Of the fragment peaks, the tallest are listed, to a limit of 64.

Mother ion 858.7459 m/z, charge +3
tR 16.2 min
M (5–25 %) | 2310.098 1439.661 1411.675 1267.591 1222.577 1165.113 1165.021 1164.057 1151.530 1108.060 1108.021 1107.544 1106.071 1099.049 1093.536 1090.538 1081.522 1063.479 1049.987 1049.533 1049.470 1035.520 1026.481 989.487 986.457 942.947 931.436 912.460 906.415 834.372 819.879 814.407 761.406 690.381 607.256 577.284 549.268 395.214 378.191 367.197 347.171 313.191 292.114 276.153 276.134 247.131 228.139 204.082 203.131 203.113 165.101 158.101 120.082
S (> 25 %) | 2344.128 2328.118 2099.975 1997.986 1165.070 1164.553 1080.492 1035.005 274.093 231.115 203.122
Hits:
* MVFQALAQYQKDAPDHQELNLD: 99%
Share of listed intensity explained: 53%
Backbone bonds with an ion: 11 of 21
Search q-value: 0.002
From protein: Complement C3 (C3, P01024)
Position in protein: 1274-1295
Taxon: Homo sapiens
Measured neutral mass: 2573.216 Da
Assignments:
  120.082 immonium F
  203.122 a2
  231.115 b2
  247.131 y2
  276.134 int FQ
  313.191 int QAL
  347.171 int FQA
  378.191 b3
  577.284 b5
  761.406 b7
  834.372 y14-H2O++
  942.947 y16++
  986.457 b17++
  1026.481 y18-NH3++
  1035.005 y18++
  1063.479 y9-NH3
  1080.492 y9
  1099.049 y19++
  1107.544 b19++
  1151.530 y10
  1164.057 y20-NH3++
  1164.553 b20++
  1997.986 y17
  2310.098 b20-H2O
  2328.118 b20
  2344.128 y20

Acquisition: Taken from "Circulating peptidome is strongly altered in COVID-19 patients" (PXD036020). The material is from Homo sapiens. Experimental condition: material: citrate plasma; extract: peptides (anion exchange enrichment, C18 SPE); clinical group: SARS-CoV-2 negative control. The samples were not digested with a protease. MS/MS acquired on Q Exactive Plus.